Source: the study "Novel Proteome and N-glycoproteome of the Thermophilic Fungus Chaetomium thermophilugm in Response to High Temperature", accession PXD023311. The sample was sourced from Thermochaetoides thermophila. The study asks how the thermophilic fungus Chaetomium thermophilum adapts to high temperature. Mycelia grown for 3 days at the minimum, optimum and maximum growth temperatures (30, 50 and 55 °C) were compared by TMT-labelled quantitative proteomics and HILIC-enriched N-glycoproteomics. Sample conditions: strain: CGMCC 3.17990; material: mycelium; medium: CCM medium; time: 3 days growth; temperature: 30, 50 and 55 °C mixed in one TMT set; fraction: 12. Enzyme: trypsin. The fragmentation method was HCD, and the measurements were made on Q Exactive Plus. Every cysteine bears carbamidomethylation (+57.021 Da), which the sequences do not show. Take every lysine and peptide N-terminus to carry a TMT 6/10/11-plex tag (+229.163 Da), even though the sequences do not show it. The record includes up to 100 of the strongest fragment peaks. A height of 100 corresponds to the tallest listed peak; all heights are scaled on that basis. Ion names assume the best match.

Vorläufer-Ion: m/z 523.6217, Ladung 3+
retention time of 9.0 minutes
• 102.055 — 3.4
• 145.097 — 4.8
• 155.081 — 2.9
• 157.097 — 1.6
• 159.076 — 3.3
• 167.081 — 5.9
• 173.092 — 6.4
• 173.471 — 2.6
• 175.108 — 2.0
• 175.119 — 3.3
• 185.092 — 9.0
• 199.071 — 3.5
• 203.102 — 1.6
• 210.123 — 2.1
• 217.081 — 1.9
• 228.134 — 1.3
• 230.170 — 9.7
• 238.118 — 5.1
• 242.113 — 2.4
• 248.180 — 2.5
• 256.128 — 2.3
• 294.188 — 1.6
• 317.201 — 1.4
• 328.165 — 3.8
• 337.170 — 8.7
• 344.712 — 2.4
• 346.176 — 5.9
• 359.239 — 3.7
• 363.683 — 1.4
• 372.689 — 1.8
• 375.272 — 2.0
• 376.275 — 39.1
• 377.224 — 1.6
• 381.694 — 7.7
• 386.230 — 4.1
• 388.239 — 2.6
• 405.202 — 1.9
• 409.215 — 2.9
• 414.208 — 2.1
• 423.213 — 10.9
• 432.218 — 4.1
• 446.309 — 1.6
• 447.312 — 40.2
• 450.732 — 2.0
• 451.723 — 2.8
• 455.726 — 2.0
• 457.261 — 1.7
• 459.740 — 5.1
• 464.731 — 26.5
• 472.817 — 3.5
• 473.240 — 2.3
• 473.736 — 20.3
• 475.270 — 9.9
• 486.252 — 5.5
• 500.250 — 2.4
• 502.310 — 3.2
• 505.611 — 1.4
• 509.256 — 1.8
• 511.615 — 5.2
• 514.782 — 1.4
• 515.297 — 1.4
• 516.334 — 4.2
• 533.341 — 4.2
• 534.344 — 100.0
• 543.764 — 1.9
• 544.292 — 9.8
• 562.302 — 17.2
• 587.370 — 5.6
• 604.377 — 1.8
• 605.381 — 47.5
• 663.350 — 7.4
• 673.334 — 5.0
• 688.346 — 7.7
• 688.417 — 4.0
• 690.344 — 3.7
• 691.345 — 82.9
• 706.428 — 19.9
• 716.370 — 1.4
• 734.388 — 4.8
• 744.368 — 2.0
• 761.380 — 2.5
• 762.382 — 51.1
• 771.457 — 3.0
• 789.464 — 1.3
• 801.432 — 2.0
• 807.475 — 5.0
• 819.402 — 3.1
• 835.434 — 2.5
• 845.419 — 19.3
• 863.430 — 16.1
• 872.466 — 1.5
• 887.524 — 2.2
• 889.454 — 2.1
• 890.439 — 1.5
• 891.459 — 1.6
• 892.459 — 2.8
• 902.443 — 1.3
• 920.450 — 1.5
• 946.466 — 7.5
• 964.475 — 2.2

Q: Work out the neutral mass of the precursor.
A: With 1.00728 as the proton mass, (m/z − 1.00728) × 3 = 1567.843 Da.

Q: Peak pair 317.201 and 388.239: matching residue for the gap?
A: The difference is 71.038, which corresponds to alanine (A), residue mass 71.037.

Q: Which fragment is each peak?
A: 534.34 y3; 691.35 b5; 762.38 b6; 605.38 y4; 447.31 y2; 376.28 y1; 706.43 y5; 845.42 b7-H2O; 562.30 b4; 863.43 b7; 475.27 b3; 544.29 b4-H2O; 230.17 intact tag; 185.09 internal TT-H2O; 946.47 b8-H2O; 663.35 a5; 173.09 internal AT; 587.37 y4-H2O; 807.48 y6; 673.33 b5-H2O; 145.10 internal AT-CO; 734.39 a6; 516.33 y3-H2O; 688.42 y5-H2O; 199.07 internal SE-H2O; 102.06 immonium E; 159.08 internal AS; 155.08 internal AT-H2O; 388.24 b2; 835.43 a7; 344.71 y5-H2O^2; 964.48 b8; 744.37 b6-H2O; 175.11 internal TT-CO; 217.08 internal SE; 457.26 b3-H2O; 203.10 internal TT; 294.19 y4-H2O^2; 317.20 b1; 789.46 y6-H2O

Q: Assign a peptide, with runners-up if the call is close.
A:
1. SASSEATTASAK - 99%

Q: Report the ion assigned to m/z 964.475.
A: That's b8 at m/z 964.475, in other words the first 8 residues (SASSEATT), charge 1+.

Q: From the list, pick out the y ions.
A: y1, y2, y3, y4, y5 and y6.

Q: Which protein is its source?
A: Lon protease homolog, mitochondrial (PIM1, G0S8D7, Chaetomium thermophilum), residues 862 to 873.